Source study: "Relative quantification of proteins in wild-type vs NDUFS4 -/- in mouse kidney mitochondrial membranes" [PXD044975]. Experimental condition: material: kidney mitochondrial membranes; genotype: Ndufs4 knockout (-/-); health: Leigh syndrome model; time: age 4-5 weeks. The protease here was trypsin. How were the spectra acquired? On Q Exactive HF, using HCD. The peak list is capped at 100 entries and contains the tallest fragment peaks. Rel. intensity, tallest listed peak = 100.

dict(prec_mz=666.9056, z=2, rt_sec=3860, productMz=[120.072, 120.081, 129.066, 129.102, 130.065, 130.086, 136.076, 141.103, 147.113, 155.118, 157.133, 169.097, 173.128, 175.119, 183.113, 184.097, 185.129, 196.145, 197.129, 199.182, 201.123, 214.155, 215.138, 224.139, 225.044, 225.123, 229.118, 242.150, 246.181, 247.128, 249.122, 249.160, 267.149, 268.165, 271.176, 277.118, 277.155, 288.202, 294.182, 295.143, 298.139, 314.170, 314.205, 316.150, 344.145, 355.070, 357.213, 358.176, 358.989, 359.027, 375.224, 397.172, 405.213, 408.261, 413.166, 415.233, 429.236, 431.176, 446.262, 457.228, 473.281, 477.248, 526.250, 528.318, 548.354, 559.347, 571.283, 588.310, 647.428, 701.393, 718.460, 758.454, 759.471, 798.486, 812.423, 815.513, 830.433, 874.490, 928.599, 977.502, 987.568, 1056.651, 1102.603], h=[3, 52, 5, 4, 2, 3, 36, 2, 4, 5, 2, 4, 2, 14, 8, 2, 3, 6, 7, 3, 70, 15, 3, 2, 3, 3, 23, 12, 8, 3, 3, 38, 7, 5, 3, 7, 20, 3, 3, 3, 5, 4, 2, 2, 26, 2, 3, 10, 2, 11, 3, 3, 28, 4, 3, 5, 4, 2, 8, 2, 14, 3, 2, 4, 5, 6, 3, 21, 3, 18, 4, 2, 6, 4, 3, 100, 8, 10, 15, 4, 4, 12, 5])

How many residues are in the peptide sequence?
Peptide length = 11 residues.

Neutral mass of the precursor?
With 1.00728 as the proton mass, (m/z − 1.00728) × 2 = 1331.797 Da.

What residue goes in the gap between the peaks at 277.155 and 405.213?
Peak-to-peak difference 128.058; matches glutamine (Q), residue mass 128.059.

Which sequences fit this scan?
YLQIPAVFILR, 99%

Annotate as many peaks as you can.
120.08 [imm(F)]; 136.08 [imm(Y)]; 141.10 [internal-PA-CO]; 169.10 [internal-PA]; 175.12 [y1]; 214.16 [internal-LQ-CO]; 242.15 [internal-LQ]; 249.16 [a2]; 268.17 [internal-PAV]; 271.18 [y2-NH3]; 277.16 [b2]; 288.20 [y2]; 405.21 [b3]; 408.26 [y7++]; 415.23 [internal-PAVF]; 528.32 [internal-PAVFI]; 548.35 [y4]; 647.43 [y5]; 718.46 [y6]; 798.49 [y7-NH3]; 815.51 [y7]; 928.60 [y8]; 1056.65 [y9]

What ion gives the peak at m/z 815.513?
At m/z 815.513: y7, corresponding to the last 7 residues (PAVFILR), charge 1+.

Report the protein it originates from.
UDP-glucuronosyltransferase 1-2 (Ugt1a2, P70691), residues 163 to 173.

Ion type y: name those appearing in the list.
y1, y2, y4, y5, y6, y7, y8 and y9.